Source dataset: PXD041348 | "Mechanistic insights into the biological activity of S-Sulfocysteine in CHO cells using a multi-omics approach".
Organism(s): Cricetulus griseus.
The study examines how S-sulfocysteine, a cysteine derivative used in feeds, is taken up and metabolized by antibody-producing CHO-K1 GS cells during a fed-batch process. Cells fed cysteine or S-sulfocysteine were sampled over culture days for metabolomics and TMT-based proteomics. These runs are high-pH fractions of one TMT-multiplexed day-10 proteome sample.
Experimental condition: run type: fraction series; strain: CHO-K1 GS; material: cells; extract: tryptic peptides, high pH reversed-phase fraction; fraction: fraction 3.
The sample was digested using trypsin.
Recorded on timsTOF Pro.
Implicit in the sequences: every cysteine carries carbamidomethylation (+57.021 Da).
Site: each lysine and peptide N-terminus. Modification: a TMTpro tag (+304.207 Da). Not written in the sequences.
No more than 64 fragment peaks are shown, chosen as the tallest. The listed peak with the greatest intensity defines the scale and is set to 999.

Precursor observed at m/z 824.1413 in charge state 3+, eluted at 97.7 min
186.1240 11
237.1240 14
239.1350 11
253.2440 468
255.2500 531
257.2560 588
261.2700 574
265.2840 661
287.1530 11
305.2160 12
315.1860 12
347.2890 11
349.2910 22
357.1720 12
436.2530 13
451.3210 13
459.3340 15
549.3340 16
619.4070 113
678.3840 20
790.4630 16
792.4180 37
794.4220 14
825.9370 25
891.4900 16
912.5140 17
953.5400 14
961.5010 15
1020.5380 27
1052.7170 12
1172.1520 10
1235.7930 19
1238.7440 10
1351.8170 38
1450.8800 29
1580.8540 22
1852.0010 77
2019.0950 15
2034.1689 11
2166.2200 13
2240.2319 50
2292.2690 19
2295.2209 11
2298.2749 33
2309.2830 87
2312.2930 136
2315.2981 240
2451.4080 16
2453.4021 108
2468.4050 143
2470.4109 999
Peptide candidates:
#1 MLENVEVNGEKPAK | 90%
Modified residues: only the fixed ones
Explained intensity: 26%
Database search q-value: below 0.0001
Precursor neutral mass: 2469.402 Da
Residues the ladder does not order: N8-K11, P12-A13
Peak annotations: 436.2530: b1; 451.3210: y1; 549.3340: b2; 619.4070: y3; 678.3840: b3; 790.4630: y9 2+; 792.4180: b4; 891.4900: b5; 1020.5380: b6; 1351.8170: y7; 1450.8800: y8; 1852.0010: b11; 2470.4109: parent